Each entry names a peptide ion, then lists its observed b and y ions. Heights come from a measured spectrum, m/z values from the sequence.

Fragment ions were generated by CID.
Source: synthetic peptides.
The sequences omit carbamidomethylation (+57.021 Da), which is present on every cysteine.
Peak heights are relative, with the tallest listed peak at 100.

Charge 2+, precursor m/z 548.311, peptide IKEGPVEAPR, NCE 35
175.119	1	y1
242.186	14	b2
272.172	3	y2
286.164	4	y5++
343.209	16	y3
371.229	16	b3
428.250	3	b4
472.251	6	y4
491.769	44	y9++
571.320	1	y5
624.372	2	b6
668.373	21	y6
725.394	49	y7
753.414	6	b7
824.451	2	b8
854.437	100	y8

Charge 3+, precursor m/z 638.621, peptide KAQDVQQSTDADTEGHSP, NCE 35
314.140	2	y6++
328.198	3	b3
335.680	1	b6++
340.162	1	y3
397.183	9	y4
399.709	5	b7++
407.172	1	y8++
443.225	5	b4
464.686	3	y9++
493.749	7	b9++
515.210	3	y10++
526.226	9	y5
542.293	16	b5
551.262	15	b10++
558.726	7	y11++
586.781	20	b11++
622.755	11	y12++
627.273	100	y6
670.352	9	b6
686.784	10	y13++
694.818	14	b13++
736.318	2	y14++
742.300	20	y7
759.339	17	b14++
787.850	4	b15++
793.832	2	y15++
798.410	7	b7
813.337	10	y8
856.380	7	b16++
857.861	5	y16++
885.442	3	b8
893.380	2	y17++
899.896	31	b17++
928.364	11	y9
986.490	3	b9
1029.412	4	y10
1101.517	2	b10
1116.444	3	y11

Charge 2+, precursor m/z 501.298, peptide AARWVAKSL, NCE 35
219.134	21	y2
299.183	5	b3
347.229	9	y3
392.235	14	b7++
418.266	22	y4
435.751	100	b8++
485.262	3	b4
584.330	35	b5
655.367	87	b6
703.414	2	y6
783.462	71	b7

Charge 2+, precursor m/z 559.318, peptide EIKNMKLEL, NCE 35
243.134	53	b2
261.145	10	y2
317.186	2	y5++
371.229	10	b3
372.707	9	b6++
374.229	12	y3
429.249	11	b7++
438.255	56	y7++
485.272	29	b4
493.771	100	b8++
494.797	93	y8++
502.324	86	y4
616.312	15	b5
633.364	17	y5
744.407	21	b6
747.407	45	y6
857.491	22	b7
875.502	21	y7
986.534	6	b8

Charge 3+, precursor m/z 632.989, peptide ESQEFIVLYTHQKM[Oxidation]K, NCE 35
345.140	4	b3
394.708	4	y6++
474.183	2	b4
476.239	14	y7++
532.781	22	y8++
550.302	2	y4
582.316	79	y9++
621.251	100	b5
638.858	48	y10++
687.361	1	y5
712.392	80	y11++
776.913	71	y12++
788.408	1	y6
840.943	8	y13++
884.459	2	y14++

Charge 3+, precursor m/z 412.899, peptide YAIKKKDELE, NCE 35
148.060	15	y1
235.108	13	b2
261.145	2	y2
302.694	2	b5++
317.158	2	y5++
348.192	2	b3
366.742	3	b6++
381.206	4	y6++
390.187	4	y3
424.255	2	b7++
445.253	4	y7++
476.287	1	b4
488.777	9	b8++
501.795	72	y8++
505.214	4	y4
537.314	49	y9++
545.319	100	b9++
633.309	1	y5
761.404	2	y6

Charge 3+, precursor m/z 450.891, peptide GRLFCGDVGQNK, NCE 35
147.113	2	y1
214.130	2	b2
223.622	3	y4++
261.156	22	y2
273.156	19	y5++
317.660	38	b5++
327.214	6	b3
330.669	5	y6++
346.171	13	b6++
359.180	9	y7++
389.214	11	y3
403.684	48	b7++
439.195	100	y8++
446.236	69	y4
453.219	2	b8++
474.282	11	b4
481.729	9	b9++
512.729	2	y9++
545.304	41	y5
569.271	3	y10++
602.780	8	b11++
634.313	7	b5
660.331	8	y6
691.334	4	b6
717.353	19	y7
806.361	21	b7

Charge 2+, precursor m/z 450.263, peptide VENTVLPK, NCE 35
147.113	1	y1
229.118	35	b2
244.166	21	y2
343.161	4	b3
357.250	15	y3
400.729	1	y7++
444.209	1	b4
456.318	3	y4
543.277	7	b5
557.366	9	y5
656.361	10	b6
671.409	100	y6
800.451	11	y7

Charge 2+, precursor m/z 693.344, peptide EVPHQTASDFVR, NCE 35
421.256	5	y3
530.762	5	y9++
536.283	11	y4
579.289	100	y10++
591.289	1	b5
623.315	2	y5
628.823	4	y11++
795.400	9	y7
923.458	11	y8
965.432	2	b9
1060.517	2	y9
1157.570	3	y10

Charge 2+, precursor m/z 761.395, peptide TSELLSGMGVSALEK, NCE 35
276.155	4	y2
318.130	5	b3
352.203	1	y7++
389.239	8	y3
431.214	12	b4
446.234	1	y9++
460.277	20	y4
489.750	2	y10++
544.298	22	b5
546.292	3	y11++
547.309	45	y5
602.834	4	y12++
631.330	17	b6
646.377	19	y6
667.355	11	y13++
688.351	15	b7
703.398	60	y7
710.871	7	y14++
819.392	25	b8
834.439	24	y8
876.413	10	b9
891.460	72	y9
975.482	23	b10
978.492	100	y10
1062.514	12	b11
1091.577	31	y11
1133.551	4	b12
1204.661	6	y12
1246.635	7	b13
1333.703	1	y13
1375.677	7	b14

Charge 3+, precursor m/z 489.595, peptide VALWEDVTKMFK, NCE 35
171.113	7	b2
284.197	2	b3
377.220	1	y6++
470.276	1	b4
499.255	2	y8++
592.294	29	y9++
648.836	100	y10++
660.836	9	b11++
684.355	24	y11++

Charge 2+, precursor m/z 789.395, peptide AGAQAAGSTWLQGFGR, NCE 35
232.140	5	y2
328.162	7	b4
379.209	7	y3
399.199	12	b5
436.230	48	y4
470.236	21	b6
482.754	2	y8++
526.270	4	y9++
527.257	7	b7
554.780	2	y10++
564.289	39	y5
590.299	3	y11++
614.289	6	b8
625.817	3	y12++
677.373	38	y6
689.847	9	y13++
715.337	15	b9
725.365	16	y14++
753.876	11	y15++
863.452	36	y7
901.416	12	b10
964.500	32	y8
1014.500	20	b11
1051.532	28	y9
1108.553	100	y10
1142.559	30	b12
1179.591	48	y11
1199.580	6	b13
1250.628	25	y12
1346.649	20	b14
1403.670	3	b15
1449.723	1	y14

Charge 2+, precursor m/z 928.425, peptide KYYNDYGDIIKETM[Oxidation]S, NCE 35
354.133	8	y3
455.229	5	b3
611.271	54	y5
684.299	54	b5
701.314	3	y12++
724.355	35	y6
751.862	22	b12++
802.386	35	b13++
837.439	46	y7
847.362	19	b6
864.377	19	y14++
875.903	62	b14++
904.384	11	b7
952.466	8	y8
1009.487	30	y9
1019.411	59	b8
1132.495	38	b9
1172.550	73	y10
1245.579	100	b10
1287.577	14	y11
1373.674	35	b11
1401.620	14	y12
1502.716	22	b12
1564.684	16	y13
1603.764	8	b13
1727.747	8	y14